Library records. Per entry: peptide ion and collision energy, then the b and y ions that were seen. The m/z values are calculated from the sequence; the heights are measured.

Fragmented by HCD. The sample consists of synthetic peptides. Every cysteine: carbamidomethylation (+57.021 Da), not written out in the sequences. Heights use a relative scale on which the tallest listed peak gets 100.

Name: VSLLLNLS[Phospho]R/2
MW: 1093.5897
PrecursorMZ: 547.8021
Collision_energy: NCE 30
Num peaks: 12
175.119 21 y1
187.108 61 b2
300.192 51 b3
342.117 8 y2
398.210 5 y6(2+)
413.276 24 b4
454.752 7 y7(2+)
569.244 46 y4
682.328 100 y5
795.412 75 y6
908.497 40 y7
995.529 36 y8

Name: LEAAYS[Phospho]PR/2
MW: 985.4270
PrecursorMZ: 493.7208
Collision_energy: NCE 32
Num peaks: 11
175.119 25 y1
243.134 100 b2
272.172 80 y2
301.620 7 y4(2+)
314.171 21 b3
337.139 5 y5(2+)
439.170 12 y3
602.233 12 y4
673.271 20 y5
744.308 64 y6
873.350 12 y7

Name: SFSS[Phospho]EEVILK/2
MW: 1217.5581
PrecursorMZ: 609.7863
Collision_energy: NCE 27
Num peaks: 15
147.113 33 y1
235.108 87 b2
260.197 37 y2
322.140 12 b3
373.281 28 y3
472.349 12 y4
492.736 15 y8(2+)
566.270 20 y9(2+)
601.392 15 y5
730.435 14 y6
747.223 5 b6
846.292 6 b7
897.433 23 y7
959.376 6 b8
984.465 100 y8

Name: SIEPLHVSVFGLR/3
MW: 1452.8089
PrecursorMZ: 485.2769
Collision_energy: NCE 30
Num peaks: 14
175.119 10 y1
201.123 44 b2
330.166 4 b3
345.224 10 y3
457.764 82 y8(2+)
492.293 20 y4
514.306 18 y9(2+)
562.832 58 y10(2+)
591.361 16 y5
627.354 26 y11(2+)
678.393 100 y6
777.462 72 y7
914.521 34 y8
1027.605 10 y9

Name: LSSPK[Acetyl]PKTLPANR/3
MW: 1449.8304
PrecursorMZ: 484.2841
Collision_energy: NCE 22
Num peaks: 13
201.123 18 b2
229.130 4 y4(2+)
288.155 1 b3
448.769 3 y8(2+)
457.252 12 y4
497.800 2 b9(2+)
533.822 2 y9(2+)
582.348 40 y10(2+)
625.864 100 y11(2+)
669.380 83 y12(2+)
671.383 1 y6
896.531 3 y8
994.593 1 b9

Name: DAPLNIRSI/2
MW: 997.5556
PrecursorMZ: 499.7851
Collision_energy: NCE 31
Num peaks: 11
132.102 1 y1
187.071 8 b2
219.134 2 y2
284.124 5 b3
375.235 9 y3
406.753 90 y7(2+)
442.272 1 y8(2+)
488.319 15 y4
602.362 100 y5
715.446 65 y6
812.499 52 y7

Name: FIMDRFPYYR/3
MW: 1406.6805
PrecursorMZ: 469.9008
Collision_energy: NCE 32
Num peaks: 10
175.119 9 y1
261.160 3 b2
338.182 1 y2
451.238 19 y6(2+)
501.246 2 y3
508.751 7 y7(2+)
574.271 100 y8(2+)
598.298 9 y4
630.813 27 y9(2+)
745.367 6 y5

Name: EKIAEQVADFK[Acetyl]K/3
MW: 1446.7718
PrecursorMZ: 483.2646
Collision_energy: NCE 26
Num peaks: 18
147.113 2 y1
258.145 1 b2
290.160 2 y4(2+)
317.218 10 y2
325.679 8 y5(2+)
350.187 6 b6(2+)
371.229 2 b3
375.213 2 y6(2+)
399.721 3 b7(2+)
442.266 2 b4
464.287 22 y3
571.309 5 b5
579.314 53 y4
650.351 100 y5
651.340 22 b11(2+)
699.367 26 b6
749.419 23 y6
798.436 6 b7

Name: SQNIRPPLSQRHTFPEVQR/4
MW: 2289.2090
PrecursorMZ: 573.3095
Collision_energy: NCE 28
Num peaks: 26
175.119 1 y1
216.098 14 b2
300.167 2 b5(2+)
314.674 15 y5(2+)
330.141 1 b3
402.246 3 y3
499.936 2 y12(3+)
505.943 3 b13(3+)
531.289 2 y4
554.966 3 b14(3+)
564.637 2 y14(3+)
599.326 1 b5
616.671 8 y15(3+)
628.341 18 y5
630.331 1 b16(3+)
654.366 14 y16(3+)
692.380 100 y17(3+)
692.858 6 y11(2+)
696.379 2 b6
707.887 2 b12(2+)
735.066 3 y18(3+)
749.400 2 y12(2+)
758.411 2 b13(2+)
797.926 2 y13(2+)
831.945 8 b14(2+)
846.452 3 y14(2+)

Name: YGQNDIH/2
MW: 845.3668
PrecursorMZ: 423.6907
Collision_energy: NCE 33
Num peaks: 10
156.077 100 y1
221.092 13 b2
269.161 35 y2
349.151 5 b3
384.188 10 y3
463.194 2 b4
498.231 15 y4
578.221 1 b5
626.289 3 y5
683.311 39 y6

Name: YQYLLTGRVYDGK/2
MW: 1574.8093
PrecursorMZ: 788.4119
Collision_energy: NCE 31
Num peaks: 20
147.113 18 y1
204.134 29 y2
292.129 100 b2
319.161 15 y3
455.193 37 b3
482.225 7 y4
568.277 5 b4
642.851 17 y11(2+)
706.880 11 y12(2+)
715.359 4 b12(2+)
794.416 19 y7
895.463 43 y8
995.531 6 b8
1008.547 49 y9
1094.599 6 b9
1121.631 31 y10
1257.663 5 b10
1284.695 55 y11
1372.690 18 b11
1429.711 6 b12

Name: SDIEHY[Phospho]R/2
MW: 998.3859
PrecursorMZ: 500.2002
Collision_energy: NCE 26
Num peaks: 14
175.119 6 y1
203.066 16 b2
316.150 18 b3
342.629 11 y4(2+)
399.171 100 y5(2+)
418.149 22 y2
445.193 5 b4
456.684 27 y6(2+)
555.208 65 y3
582.252 7 b5
684.250 39 y4
797.334 17 y5
825.281 2 b6
912.361 2 y6

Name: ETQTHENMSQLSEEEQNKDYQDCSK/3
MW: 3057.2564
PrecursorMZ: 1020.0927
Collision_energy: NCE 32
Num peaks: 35
147.113 25 y1
234.145 35 y2
394.175 95 y3
460.204 15 b4
509.202 60 y4
579.248 40 y9(2+)
593.743 20 b10(2+)
597.263 30 b5
637.261 35 y5
650.285 40 b11(2+)
726.305 50 b6
772.320 30 y12(2+)
800.324 95 y6
840.348 25 b7
880.357 25 y14(2+)
915.351 75 y7
936.899 25 y15(2+)
971.389 45 b8
1000.929 20 y16(2+)
1008.416 100 b17(2+)
1043.446 50 y8
1044.445 35 y17(2+)
1058.421 30 b9
1129.977 15 b19(2+)
1157.489 55 y9
1166.986 55 y19(2+)
1186.479 40 b10
1231.508 45 y20(2+)
1285.548 20 y10
1299.563 45 b11
1300.037 60 y21(2+)
1350.561 25 y22(2+)
1414.590 25 y11
1543.633 20 y12
1759.708 25 y14

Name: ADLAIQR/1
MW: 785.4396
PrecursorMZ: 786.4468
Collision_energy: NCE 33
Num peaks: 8
175.119 20 y1
300.155 16 b3
303.178 3 y2
371.193 26 b4
416.262 2 y3
484.277 5 b5
487.299 2 y4
600.383 100 y5